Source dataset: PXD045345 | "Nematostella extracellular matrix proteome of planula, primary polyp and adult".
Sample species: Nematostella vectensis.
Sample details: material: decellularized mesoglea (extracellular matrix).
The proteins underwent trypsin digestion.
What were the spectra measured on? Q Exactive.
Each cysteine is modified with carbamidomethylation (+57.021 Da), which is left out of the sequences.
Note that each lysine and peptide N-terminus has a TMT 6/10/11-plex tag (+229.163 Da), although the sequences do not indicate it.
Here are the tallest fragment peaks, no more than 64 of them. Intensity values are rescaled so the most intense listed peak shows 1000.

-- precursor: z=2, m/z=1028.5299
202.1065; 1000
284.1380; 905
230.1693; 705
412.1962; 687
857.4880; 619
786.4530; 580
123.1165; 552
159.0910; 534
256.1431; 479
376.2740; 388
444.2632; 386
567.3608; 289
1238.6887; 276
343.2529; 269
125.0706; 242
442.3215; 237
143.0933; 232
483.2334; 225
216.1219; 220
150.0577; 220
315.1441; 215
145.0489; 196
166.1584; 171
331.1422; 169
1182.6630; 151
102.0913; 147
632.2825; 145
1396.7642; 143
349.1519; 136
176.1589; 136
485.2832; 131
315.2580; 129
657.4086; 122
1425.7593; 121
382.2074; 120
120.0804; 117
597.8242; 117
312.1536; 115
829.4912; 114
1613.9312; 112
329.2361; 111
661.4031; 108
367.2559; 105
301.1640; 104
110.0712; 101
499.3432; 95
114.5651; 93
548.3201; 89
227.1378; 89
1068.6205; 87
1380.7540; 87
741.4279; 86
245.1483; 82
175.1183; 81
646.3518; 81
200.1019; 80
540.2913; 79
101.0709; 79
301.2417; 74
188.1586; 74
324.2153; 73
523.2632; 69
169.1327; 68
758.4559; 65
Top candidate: IVGGTEAPINGWPWQAM
Confidence in the match: 0.99
Formula: C92[13C]4H143N22[15N]O25S | Share of listed intensity explained: 40% | Cleavages seen: 10 of 16 | Protein match: Peptidase S1 domain-containing protein (NEMVEDRAFT_v1g85362, A7RKX5) | Observed mass: 2055.045 Da | Termini: one end was not made by the enzyme | Order not shown by the fragments: G4-T5, P8-G11, P13-W14, Q15-A16
Fragment matches: 230.1693 tag ion, 412.1962 int. PWQ, 857.4880 b(7), 786.4530 b(6), 159.0910 imm W, 1238.6887 b(11), 343.2529 b(1), 442.3215 b(2), 483.2334 int. PWQA, 150.0577 y(1), 331.1422 y(3)-H2O, 632.2825 y(5), 349.1519 y(3), 315.2580 a(1), 657.4086 b(5), 382.2074 int. PING, 829.4912 a(7), 499.3432 b(3), 101.0709 imm Q, 758.4559 a(6)